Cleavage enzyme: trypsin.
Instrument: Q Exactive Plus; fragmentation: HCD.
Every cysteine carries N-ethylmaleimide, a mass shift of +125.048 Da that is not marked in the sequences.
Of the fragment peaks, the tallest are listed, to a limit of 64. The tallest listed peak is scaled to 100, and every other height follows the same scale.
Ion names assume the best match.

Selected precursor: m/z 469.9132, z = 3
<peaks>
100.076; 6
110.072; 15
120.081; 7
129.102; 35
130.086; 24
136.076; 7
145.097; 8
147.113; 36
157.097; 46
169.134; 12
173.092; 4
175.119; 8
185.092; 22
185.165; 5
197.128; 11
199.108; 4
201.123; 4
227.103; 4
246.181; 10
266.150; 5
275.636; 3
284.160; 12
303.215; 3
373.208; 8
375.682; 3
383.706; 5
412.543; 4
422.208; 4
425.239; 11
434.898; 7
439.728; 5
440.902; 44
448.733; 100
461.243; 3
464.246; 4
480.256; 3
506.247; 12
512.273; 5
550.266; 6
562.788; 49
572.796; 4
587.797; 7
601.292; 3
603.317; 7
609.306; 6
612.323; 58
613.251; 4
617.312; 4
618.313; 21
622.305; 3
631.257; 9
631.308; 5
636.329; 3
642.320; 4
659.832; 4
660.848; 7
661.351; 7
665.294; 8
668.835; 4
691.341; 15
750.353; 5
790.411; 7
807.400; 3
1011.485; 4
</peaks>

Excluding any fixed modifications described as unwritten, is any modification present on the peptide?
No reportable modification.

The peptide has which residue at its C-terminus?
K, that is, lysine.

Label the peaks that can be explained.
y1 = 147.113, y3 = 373.208, y7^2+ = 448.733, y8 = 1011.485, y8^2+ = 506.247, y9^2+ = 562.788, y10^2+ = 612.323, y11^2+ = 660.848, y11^3+ = 440.902, b2 = 185.092, b3 = 284.160, b5 = 512.273, b11^2+ = 631.308, y1-H2O = 129.102, y1-NH3 = 130.086, y7-H2O^2+ = 439.728, y10-H2O^2+ = 603.317, b3-H2O = 266.150, b11-H2O^2+ = 622.305, a2 = 157.097, int PV-CO = 169.134, int PV = 197.128, int TP = 199.108, int PE = 227.103, int PVID = 425.239, Imm-H = 110.072, y11^2+ 13C = 661.351

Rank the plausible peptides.
1. SPVIDHRETPEK, probability 0.99